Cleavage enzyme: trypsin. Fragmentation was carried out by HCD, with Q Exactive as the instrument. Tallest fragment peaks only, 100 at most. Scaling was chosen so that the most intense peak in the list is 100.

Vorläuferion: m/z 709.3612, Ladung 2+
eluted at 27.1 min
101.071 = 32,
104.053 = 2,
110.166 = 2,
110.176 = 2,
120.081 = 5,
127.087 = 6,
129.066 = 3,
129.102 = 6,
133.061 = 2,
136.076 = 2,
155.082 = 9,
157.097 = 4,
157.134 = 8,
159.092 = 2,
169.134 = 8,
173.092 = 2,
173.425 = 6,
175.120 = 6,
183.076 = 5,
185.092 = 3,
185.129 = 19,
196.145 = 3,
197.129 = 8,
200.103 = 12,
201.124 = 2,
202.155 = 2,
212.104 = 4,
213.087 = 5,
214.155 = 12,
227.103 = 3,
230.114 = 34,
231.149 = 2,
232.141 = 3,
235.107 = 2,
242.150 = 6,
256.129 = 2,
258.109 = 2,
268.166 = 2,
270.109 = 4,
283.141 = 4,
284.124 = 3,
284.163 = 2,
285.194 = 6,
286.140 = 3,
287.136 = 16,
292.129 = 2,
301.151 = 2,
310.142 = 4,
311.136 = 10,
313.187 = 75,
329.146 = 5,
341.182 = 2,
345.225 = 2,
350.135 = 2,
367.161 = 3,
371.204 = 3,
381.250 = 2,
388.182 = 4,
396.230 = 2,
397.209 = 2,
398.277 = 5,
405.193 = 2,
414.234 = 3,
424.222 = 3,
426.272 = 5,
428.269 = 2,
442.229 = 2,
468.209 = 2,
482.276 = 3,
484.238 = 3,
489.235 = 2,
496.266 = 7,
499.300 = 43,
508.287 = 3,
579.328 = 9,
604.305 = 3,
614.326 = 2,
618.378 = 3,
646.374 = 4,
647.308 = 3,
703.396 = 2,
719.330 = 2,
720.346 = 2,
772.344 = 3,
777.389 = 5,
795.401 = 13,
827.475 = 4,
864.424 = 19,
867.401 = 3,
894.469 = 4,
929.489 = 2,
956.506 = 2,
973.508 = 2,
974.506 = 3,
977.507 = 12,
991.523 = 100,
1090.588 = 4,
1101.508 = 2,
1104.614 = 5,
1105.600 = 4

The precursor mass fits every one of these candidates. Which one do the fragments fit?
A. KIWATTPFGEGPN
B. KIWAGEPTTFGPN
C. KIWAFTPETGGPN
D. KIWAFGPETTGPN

D; KIWAFGPETTGPN. Ion matches (b and y): 5 for A, 6 for B, 8 for C and 11 for D.

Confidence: 99%
Matched peaks:
120.081  imm F
133.061  y1
159.092  imm W
212.104  y2-H2O
213.087  y2-NH3
230.114  y2
270.109  y3-NH3
287.136  y3
388.182  y4
428.269  b3
482.276  b4-NH3
489.235  y5
499.300  b4
618.378  a5
646.374  b5
703.396  b6
772.344  y8
929.489  b8